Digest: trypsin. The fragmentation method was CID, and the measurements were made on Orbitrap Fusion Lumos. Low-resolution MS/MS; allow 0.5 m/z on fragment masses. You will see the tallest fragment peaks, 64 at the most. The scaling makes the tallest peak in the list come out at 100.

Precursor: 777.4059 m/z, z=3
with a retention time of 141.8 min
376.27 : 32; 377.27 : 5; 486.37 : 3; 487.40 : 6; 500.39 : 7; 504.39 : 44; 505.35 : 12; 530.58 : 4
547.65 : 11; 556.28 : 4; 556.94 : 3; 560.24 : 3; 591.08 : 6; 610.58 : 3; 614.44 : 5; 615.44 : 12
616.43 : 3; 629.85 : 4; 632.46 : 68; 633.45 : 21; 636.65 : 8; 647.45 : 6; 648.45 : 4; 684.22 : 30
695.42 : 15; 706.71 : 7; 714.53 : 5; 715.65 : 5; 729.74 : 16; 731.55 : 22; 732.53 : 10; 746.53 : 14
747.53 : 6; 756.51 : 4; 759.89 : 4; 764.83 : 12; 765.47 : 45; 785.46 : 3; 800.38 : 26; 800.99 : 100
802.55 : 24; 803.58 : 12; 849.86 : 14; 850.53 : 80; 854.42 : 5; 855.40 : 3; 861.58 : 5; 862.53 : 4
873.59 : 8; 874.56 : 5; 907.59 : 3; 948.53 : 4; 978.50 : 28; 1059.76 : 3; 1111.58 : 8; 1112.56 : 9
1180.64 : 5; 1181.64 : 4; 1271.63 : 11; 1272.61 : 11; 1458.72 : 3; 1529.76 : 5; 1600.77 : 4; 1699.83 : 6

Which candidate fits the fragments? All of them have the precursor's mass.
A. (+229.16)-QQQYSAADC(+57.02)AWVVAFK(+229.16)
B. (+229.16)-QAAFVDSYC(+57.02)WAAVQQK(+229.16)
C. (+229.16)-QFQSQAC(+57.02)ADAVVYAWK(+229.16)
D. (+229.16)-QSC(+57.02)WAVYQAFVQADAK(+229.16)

The answer is B, (+229.16)-QAAFVDSYC(+57.02)WAAVQQK(+229.16). Compare the matched b and y ions: 4 for A, 16 for B, 7 for C and 4 for D.

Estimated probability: 99%
Matched peaks: 632.46: y3, 504.39: y2, 376.27: y1, 800.38: b12++, 802.55: y5, 731.55: y4, 633.45: y3 isotope, 729.74: b10++, 746.53: b5, 849.86: b13++, 803.58: y5 isotope, 505.35: y2 isotope, 615.44: y3-NH3, 764.83: b11++, 1271.63: b9, 732.53: y4 isotope, 1111.58: b8, 873.59: y6, 500.39: b3, 747.53: b5 isotope, 487.40: y2-NH3, 647.45: b4, 874.56: y6 isotope, 614.44: y3-H2O, 377.27: y1 isotope, 861.58: b6, 714.53: y4-NH3, 556.28: b8++, 948.53: b7, 530.58: y7++, 616.43: y3-NH3 isotope, 1059.76: y7, 785.46: y5-NH3, 486.37: y2-H2O, 610.58: y8++